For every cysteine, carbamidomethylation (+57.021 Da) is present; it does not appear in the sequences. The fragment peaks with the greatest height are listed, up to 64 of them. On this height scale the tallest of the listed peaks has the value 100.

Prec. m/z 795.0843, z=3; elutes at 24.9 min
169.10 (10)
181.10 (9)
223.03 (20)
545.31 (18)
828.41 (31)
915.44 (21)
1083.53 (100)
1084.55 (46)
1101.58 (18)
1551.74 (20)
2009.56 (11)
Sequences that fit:
#1 KAPTVPTHPSQGVPASPADEIQR [60%]
Observed mass: 2382.231 Da
Fragment annotation:
169.10 (10) <int. AP>
181.10 (9) <unassigned>
223.03 (20) <unassigned>
545.31 (18) <y4>
828.41 (31) <y7>
915.44 (21) <y8>
1083.53 (100) <y10>
1084.55 (46) <unassigned>
1101.58 (18) <unassigned>
1551.74 (20) <unassigned>
2009.56 (11) <unassigned>

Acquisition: Species in the dataset: Streptococcus pneumoniae TIGR4 and Streptococcus pneumoniae D39. Conditions of this sample: strain: TIGR4; genotype: wild type; material: cell lysate; extract: size-exclusion fractions 4-5, >10 kDa, SDS-PAGE band. The enzyme used for digestion was trypsin. Note that the instrument was Q Exactive HF.